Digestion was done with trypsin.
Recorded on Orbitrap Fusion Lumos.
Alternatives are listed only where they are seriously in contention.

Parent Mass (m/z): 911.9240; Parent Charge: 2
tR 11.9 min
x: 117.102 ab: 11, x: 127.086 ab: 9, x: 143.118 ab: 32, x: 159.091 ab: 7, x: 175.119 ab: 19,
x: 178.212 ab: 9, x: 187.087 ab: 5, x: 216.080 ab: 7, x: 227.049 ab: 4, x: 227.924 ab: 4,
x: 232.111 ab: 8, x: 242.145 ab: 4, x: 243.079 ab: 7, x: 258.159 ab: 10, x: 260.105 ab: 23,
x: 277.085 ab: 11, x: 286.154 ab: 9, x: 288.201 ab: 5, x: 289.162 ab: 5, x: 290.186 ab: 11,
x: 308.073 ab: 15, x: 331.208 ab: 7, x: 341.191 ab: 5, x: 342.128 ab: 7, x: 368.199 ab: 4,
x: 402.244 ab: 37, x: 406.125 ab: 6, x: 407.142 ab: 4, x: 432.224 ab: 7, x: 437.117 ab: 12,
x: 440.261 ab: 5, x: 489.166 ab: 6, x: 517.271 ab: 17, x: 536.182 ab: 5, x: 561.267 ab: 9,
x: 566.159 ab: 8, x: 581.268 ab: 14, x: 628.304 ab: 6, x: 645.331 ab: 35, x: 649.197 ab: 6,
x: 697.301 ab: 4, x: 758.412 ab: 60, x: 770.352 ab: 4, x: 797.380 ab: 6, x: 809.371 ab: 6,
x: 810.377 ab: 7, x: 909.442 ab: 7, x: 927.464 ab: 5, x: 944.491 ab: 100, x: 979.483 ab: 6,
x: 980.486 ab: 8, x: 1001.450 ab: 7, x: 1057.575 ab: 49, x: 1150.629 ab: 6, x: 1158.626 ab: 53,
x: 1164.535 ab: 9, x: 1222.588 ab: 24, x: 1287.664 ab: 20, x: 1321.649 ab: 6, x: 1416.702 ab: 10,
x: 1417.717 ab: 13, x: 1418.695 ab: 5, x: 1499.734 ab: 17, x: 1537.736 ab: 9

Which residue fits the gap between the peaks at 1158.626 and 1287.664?
Observed difference: 129.038. Matching residue: glutamate (E). Residue mass: 129.043.

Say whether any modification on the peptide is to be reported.
Yes: carbamidomethylation on C2 and oxidation on M3.

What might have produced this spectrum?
{"VC[Carbamidomethyl]M[Oxidation]EETLWLQDNIR": "99%"}

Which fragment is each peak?
159.091 = W immonium | 175.119 = y1 | 232.111 = a2 | 260.105 = b2 | 277.085 = internal M[Oxidation]E | 288.201 = y2 | 308.073 = internal C[Carbamidomethyl]M[Oxidation] | 402.244 = y3 | 406.125 = internal M[Oxidation]EE | 407.142 = b3 | 437.117 = internal C[Carbamidomethyl]M[Oxidation]E | 517.271 = y4 | 536.182 = b4 | 566.159 = internal C[Carbamidomethyl]M[Oxidation]EE | 628.304 = y5-NH3 | 645.331 = y5 | 758.412 = y6 | 927.464 = y7-NH3 | 944.491 = y7 | 1057.575 = y8 | 1158.626 = y9 | 1287.664 = y10 | 1416.702 = y11 | 1417.717 = y11 iso1 | 1499.734 = y12-CH4SO

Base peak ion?
At m/z 944.491 the ion is y7, which denotes the last 7 residues (WLQDNIR), charge 1+.

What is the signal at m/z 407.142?
The peak at m/z 407.142 is assigned to b3, which represents the first 3 residues (VCM), charge 1+.

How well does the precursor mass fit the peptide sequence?
Taking 911.9268 as the calculated m/z, the error equals -3.0 ppm.

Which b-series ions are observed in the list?
b2, b3 and b4.